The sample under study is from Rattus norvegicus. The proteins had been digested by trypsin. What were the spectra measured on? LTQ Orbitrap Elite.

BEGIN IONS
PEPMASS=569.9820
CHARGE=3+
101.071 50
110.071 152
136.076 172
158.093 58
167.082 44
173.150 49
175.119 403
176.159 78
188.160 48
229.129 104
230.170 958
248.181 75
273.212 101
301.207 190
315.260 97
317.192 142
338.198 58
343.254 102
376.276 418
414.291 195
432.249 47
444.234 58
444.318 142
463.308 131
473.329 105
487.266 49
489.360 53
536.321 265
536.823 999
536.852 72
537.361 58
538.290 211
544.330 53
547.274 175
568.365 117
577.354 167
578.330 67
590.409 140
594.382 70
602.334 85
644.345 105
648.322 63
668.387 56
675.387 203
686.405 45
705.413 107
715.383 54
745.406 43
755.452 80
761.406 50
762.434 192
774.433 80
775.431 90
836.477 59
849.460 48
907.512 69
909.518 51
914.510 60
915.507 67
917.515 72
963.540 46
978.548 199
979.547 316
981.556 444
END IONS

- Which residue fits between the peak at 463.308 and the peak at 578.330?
  Taking the difference yields 115.022, in agreement with aspartate (D), residue mass 115.027.

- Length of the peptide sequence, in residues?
  12 residues.

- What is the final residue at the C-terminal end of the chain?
  Residue: serine (S).

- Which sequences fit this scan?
  (+229.16)-AIYQGPSSPDK(+229.16)S
Probability correct: 0.99
Other possibilities: none

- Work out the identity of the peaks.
  imm Q	101.071
imm Y	136.076
tag ion	230.170
a1	273.212
b1	301.207
y4²⁺	338.198
b2	414.291
y2	463.308
b3	577.354
y3	578.330
y4	675.387
b4	705.413
b5-NH3	745.406
b5	762.434